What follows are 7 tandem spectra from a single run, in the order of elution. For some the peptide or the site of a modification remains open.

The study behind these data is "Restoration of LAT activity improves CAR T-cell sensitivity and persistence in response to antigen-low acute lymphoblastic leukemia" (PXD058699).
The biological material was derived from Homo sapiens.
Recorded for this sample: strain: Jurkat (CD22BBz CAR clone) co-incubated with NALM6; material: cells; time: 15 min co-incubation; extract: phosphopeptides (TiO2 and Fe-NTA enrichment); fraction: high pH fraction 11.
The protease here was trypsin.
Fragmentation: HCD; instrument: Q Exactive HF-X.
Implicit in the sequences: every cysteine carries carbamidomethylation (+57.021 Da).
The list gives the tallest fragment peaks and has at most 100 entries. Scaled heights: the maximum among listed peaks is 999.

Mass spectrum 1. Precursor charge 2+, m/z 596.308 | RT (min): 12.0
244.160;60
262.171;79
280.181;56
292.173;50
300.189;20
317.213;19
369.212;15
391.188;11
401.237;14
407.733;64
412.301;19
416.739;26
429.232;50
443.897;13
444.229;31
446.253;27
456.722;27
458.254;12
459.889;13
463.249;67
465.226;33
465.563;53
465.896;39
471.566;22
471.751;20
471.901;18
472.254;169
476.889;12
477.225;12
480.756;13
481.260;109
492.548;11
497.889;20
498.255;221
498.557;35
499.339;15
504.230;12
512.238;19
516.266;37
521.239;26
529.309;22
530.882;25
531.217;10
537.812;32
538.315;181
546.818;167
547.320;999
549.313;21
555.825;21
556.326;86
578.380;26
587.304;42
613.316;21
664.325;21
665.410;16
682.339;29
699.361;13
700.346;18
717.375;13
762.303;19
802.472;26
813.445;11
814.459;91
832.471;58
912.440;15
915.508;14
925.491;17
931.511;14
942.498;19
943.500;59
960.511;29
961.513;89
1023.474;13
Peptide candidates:
1) R[Label:13C(6)]EHS[Phospho]PSK[Label:2H(4)]EK[Label:2H(4)] (low)
2) R[Label:13C(6)]EHSPS[Phospho]K[Label:2H(4)]EK[Label:2H(4)] (low)
Fragment ions (best match): y2-H2O at 262.171, y2 at 280.181, b2 at 292.173, internal PSK[Label:2H(4)] at 317.213, a3 at 401.237, b7-H3PO4++ at 407.733, y3 at 412.301, b3 at 429.232, internal PSK[Label:2H(4)]E at 446.253, b7++ at 456.722, b8-H3PO4++ at 472.254, b4-H3PO4 at 498.255, y4 at 499.339, b8-H2O++ at 512.238, b8++ at 521.239, parent-H3PO4++ at 547.320, y5-H2O at 578.380, parent-H2O++ at 587.304, y6-H3PO4 at 665.410, b6-H3PO4 at 682.339, b6-H2O at 762.303, y7-H3PO4 at 802.472, b7-H3PO4 at 814.459, b7 at 912.440, y8-H3PO4 at 931.511, b8-H3PO4 at 943.500, b8-H2O at 1023.474

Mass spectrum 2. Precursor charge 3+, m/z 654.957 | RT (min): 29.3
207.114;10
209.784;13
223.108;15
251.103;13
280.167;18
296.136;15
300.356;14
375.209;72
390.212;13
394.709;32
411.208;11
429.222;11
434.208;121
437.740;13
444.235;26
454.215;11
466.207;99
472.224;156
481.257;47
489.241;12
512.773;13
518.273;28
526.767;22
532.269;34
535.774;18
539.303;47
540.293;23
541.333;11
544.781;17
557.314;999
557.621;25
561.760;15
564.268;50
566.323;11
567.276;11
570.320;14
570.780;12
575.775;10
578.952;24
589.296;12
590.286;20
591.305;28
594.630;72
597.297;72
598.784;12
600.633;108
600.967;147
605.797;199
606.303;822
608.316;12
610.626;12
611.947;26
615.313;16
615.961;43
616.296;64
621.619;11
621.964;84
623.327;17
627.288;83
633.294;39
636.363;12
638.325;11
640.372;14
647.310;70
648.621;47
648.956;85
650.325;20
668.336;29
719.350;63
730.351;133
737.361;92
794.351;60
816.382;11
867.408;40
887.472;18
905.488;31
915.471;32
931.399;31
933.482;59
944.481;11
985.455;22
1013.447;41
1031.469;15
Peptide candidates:
1) EPVRADS[Phospho]PVHM[Oxidation]EQQSR at M+1 (high)
Modifications: phosphorylation on S7 and oxidation on M11
Fragment ions: y3 at 390.212, y7-CH4SO++ at 434.208, y7++ at 466.207, y4 at 518.273, y9-CH4SO++ at 532.269, b10-H3PO4++ at 535.774, y9++ at 564.268, y10-H3PO4++ at 598.784, parent-H3PO4+++ at 621.964, parent-CH4SO+++ at 633.294, y5 at 647.310, parent-H2O+++ at 648.621, parent-NH3+++ at 648.956, b6-H2O at 650.325, b6 at 668.336, y6-CH4SO at 730.351, b7-H3PO4 at 737.361, y6 at 794.351, y7-CH4SO at 867.408, y7 at 931.399, b9-H3PO4 at 933.482, b9-H2O at 1013.447, b9 at 1031.469

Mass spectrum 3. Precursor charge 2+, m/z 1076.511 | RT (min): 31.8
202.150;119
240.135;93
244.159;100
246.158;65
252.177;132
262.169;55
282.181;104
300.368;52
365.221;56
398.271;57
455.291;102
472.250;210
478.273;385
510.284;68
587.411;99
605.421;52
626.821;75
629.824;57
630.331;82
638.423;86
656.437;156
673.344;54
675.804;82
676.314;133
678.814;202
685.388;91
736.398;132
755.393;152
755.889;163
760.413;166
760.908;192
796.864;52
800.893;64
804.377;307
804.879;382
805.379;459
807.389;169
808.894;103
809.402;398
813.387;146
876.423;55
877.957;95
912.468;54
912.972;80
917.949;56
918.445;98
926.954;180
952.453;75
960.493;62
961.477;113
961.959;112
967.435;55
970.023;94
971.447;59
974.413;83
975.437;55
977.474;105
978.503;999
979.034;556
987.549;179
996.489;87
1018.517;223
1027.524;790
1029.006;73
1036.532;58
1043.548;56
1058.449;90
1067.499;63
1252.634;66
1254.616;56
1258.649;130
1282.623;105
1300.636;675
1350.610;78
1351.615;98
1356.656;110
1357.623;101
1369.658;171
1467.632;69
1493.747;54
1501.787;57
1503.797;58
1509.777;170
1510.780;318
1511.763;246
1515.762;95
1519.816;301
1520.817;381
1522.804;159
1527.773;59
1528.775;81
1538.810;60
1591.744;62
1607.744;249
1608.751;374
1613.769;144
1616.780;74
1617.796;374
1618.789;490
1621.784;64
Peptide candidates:
1) K[Label:2H(4)]S[Phospho]PVGK[Label:2H(4)]S[Phospho]PPSTGSTYGSSQK[Label:2H(4)] (very high)
Modifications: a SILAC label on K1, phosphorylation on S2, a SILAC label on K6, phosphorylation on S7 and a SILAC label on K20
Fragment ions: b2-H3PO4 at 202.150, y2-NH3 at 262.169, b4-H3PO4 at 398.271, b5-H3PO4 at 455.291, y5 at 510.284, b6-H3PO4 at 587.411, y6 at 673.344, b6 at 685.388, y18-H3PO4++ at 877.957, y18-H2O++ at 917.949, y9 at 918.445, y18++ at 926.954, b19-H3PO4++ at 952.453, y19-H3PO4++ at 961.477, parent-H3PO4++ at 1027.524, parent-H2O++ at 1067.499, y13-H2O at 1282.623, y13 at 1300.636, y14-H3PO4 at 1369.658, y14 at 1467.632, y15-H3PO4 at 1501.787

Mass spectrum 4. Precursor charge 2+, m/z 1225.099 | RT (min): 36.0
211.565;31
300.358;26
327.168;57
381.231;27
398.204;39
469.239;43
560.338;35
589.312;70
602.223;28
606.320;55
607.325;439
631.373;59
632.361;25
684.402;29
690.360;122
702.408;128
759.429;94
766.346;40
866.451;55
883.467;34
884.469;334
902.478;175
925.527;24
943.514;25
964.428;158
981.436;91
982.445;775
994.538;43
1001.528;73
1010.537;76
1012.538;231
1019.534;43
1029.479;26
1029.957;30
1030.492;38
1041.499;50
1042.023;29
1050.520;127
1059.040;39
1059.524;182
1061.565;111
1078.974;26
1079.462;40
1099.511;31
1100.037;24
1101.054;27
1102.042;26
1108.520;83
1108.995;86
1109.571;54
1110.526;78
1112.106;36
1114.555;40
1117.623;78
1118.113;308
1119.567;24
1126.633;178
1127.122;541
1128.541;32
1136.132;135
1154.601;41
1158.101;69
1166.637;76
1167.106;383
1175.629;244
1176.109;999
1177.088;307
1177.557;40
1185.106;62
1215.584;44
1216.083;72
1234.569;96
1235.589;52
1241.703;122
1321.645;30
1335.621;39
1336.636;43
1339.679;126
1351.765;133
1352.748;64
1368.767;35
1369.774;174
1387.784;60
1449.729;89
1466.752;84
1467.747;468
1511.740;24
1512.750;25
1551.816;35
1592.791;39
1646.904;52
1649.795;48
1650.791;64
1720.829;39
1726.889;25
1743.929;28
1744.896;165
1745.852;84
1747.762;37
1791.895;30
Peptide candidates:
1) TK[Label:2H(4)]PTQAAGPSS[Phospho]PQK[Label:2H(4)]PPT[Phospho]PEETK[Label:2H(4)] (very high)
Modifications: a SILAC label on K2, phosphorylation on S11, a SILAC label on K14, phosphorylation on T17 and a SILAC label on K22
Fragment ions: internal PTQ at 327.168, y3 at 381.231, internal PTQA at 398.204, internal PTQAA at 469.239, b5 at 560.338, y5-H2O at 589.312, internal PPT[Phospho]PE at 602.223, y5 at 607.325, b6 at 631.373, b7-H2O at 684.402, y6-H3PO4 at 690.360, b7 at 702.408, b8 at 759.429, y8-H3PO4 at 884.469, b10 at 943.514, y8-H2O at 964.428, y8 at 982.445, b11-H3PO4 at 1012.538, b20-H3PO4++ at 1050.520, y20-H3PO4++ at 1059.524, b20++ at 1099.511, b21-H3PO4++ at 1101.054, y20++ at 1108.520, b12-H3PO4 at 1109.571, b11 at 1110.526, y9 at 1114.555, parent-H3PO4++ at 1176.109, parent-H2O++ at 1216.083, y11-H3PO4 at 1241.703, y11-H2O at 1321.645, b13 at 1335.621, b13 isotope at 1336.636, y11 at 1339.679, b14-H3PO4 at 1369.774, b14-H2O at 1449.729, b14 at 1467.747, y14-H3PO4 at 1592.791, y15-H3PO4 at 1649.795, y15-H3PO4 isotope at 1650.791, y16-H3PO4 at 1720.829, b17-H3PO4 at 1744.896, y15 at 1747.762, y17-H3PO4 at 1791.895

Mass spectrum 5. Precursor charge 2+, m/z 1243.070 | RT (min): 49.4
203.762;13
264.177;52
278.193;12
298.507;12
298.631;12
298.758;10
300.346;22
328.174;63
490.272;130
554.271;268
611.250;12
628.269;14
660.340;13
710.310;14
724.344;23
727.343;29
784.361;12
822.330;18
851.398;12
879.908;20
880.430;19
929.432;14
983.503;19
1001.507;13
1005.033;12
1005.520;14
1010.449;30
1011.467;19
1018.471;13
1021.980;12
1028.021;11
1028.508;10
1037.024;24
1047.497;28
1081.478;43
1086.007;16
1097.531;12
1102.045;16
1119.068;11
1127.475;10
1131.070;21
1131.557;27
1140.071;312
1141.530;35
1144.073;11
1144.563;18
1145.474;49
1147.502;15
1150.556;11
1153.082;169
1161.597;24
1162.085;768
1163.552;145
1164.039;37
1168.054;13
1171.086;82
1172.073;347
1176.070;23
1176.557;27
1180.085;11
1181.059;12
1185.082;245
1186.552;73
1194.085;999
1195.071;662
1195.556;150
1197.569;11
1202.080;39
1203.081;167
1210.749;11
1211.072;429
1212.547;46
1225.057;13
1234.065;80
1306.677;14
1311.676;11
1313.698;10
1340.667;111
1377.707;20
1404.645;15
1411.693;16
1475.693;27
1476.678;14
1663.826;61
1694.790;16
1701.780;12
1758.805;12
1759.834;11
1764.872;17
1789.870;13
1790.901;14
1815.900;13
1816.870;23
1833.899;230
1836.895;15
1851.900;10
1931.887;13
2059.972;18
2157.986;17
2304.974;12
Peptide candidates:
1) ANEAGGQVGPEAPR[Label:13C(6)]PPETS[Phospho]PEM[Oxidation]R[Label:13C(6)] (very high)
Modifications: a heavy SILAC label on R14, phosphorylation on S19, oxidation on M22 and a heavy SILAC label on R23
Fragment ions: y2-CH4SO at 264.177, y2 at 328.174, y4-CH4SO at 490.272, y4 at 554.271, b7-NH3 at 611.250, b7 at 628.269, b8-NH3 at 710.310, y6-H3PO4 at 724.344, b8 at 727.343, b9 at 784.361, y6 at 822.330, y14++ at 851.398, y15++ at 879.908, y16-H3PO4++ at 880.430, y16++ at 929.432, y19-H3PO4++ at 1001.507, b11 at 1010.449, y18++ at 1021.980, y20-H3PO4++ at 1037.024, y9-H3PO4 at 1047.497, b12 at 1081.478, y20++ at 1086.007, y9-H2O at 1127.475, y21-H2O++ at 1141.530, y9 at 1145.474, parent-H3PO4++ at 1194.085, parent-CH4SO++ at 1211.072, parent-H2O++ at 1234.065, y11-H3PO4 at 1306.677, b14 at 1340.667, y12-H3PO4 at 1377.707, y11 at 1404.645, y12-CH4SO at 1411.693, y12 at 1475.693, b17 at 1663.826, y14 at 1701.780, y15 at 1758.805, b18 at 1764.872, b19-H3PO4 at 1833.899, b19 at 1931.887, b21-H3PO4 at 2059.972, b21 at 2157.986, b22 at 2304.974

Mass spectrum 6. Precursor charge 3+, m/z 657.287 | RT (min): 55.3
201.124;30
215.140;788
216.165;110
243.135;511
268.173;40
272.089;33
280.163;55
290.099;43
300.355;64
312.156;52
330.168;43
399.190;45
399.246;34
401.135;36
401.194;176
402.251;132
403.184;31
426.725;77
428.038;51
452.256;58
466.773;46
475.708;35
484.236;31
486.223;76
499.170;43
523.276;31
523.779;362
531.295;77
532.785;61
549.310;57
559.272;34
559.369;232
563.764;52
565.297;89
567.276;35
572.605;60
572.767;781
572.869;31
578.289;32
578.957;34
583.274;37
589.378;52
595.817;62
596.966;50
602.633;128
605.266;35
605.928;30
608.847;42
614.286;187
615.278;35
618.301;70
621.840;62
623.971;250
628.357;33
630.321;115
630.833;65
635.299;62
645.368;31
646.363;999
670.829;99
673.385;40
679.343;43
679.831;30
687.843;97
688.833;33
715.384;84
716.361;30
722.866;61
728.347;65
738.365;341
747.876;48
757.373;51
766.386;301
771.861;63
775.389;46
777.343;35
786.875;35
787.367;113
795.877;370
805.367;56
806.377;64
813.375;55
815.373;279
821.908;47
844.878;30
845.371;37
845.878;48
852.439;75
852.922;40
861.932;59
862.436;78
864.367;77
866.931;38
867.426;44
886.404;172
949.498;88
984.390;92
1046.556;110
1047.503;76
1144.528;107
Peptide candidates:
1) LESSDLT[Phospho]PPHS[Phospho]PPPSSR[Label:13C(6)] (very high)
Modifications: phosphorylation on T7, phosphorylation on S11 and a heavy SILAC label on R17
Fragment ions: a2 at 215.140, b2 at 243.135, y2 at 268.173, internal SSD-H2O at 272.089, internal SSD at 290.099, b3-H2O at 312.156, b3 at 330.168, b4-H2O at 399.190, internal SSDL at 403.184, y8-H3PO4++ at 426.725, y4 at 452.256, y8++ at 475.708, internal PPHS[Phospho] at 499.170, y10-H3PO4++ at 523.779, y5-H2O at 531.295, y5 at 549.310, y10-H2O++ at 563.764, y10++ at 572.767, y11-H3PO4++ at 614.286, y6-H2O at 628.357, y6 at 646.363, y12-H3PO4++ at 670.829, y7-H3PO4 at 715.384, b7-H3PO4 at 728.347, y14-H3PO4++ at 771.861, y13++ at 777.343, y7 at 813.375, y15-H3PO4++ at 815.373, y8-H3PO4 at 852.439, y15++ at 864.367, y9-H3PO4 at 949.498, y10-H3PO4 at 1046.556, y10 at 1144.528

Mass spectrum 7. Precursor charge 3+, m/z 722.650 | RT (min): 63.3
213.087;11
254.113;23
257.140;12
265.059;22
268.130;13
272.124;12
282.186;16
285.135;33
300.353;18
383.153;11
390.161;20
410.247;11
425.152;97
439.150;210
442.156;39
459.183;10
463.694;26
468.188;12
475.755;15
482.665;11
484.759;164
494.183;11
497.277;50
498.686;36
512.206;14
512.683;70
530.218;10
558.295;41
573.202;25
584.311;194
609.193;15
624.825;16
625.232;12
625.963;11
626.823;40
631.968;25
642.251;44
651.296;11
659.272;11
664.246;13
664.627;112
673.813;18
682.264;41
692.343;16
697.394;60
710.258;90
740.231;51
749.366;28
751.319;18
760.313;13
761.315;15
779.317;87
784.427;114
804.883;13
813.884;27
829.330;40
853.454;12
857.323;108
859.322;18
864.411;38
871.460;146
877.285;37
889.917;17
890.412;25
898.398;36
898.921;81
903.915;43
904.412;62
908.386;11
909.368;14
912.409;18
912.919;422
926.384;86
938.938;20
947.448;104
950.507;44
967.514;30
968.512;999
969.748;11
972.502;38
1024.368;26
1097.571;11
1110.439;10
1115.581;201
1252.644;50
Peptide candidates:
1) SSPS[Phospho]TENMHFPSSISSQTR[Label:13C(6)] (high)
Modifications: phosphorylation on S4 and a heavy SILAC label on R19
Fragment ions: b3-H2O at 254.113, internal HF-CO at 257.140, internal PS[Phospho] at 265.059, b3 at 272.124, y2 at 282.186, internal HF at 285.135, internal NMH at 383.153, y3 at 410.247, y9-H2O++ at 475.755, y9++ at 484.759, y4 at 497.277, internal NMHF at 530.218, y10++ at 558.295, y5 at 584.311, internal PS[Phospho]TEN at 609.193, y11++ at 626.823, y17+++ at 664.627, y12++ at 692.343, y6 at 697.394, internal PS[Phospho]TENM at 740.231, y13++ at 749.366, y7 at 784.427, y14-H2O++ at 804.883, y14++ at 813.884, y8-H2O at 853.454, y15++ at 864.411, y8 at 871.460, y16-H3PO4++ at 898.921, y17-H3PO4++ at 947.448, y9-H2O at 950.507, y9 at 968.512, y10-H2O at 1097.571, y10 at 1115.581, y11 at 1252.644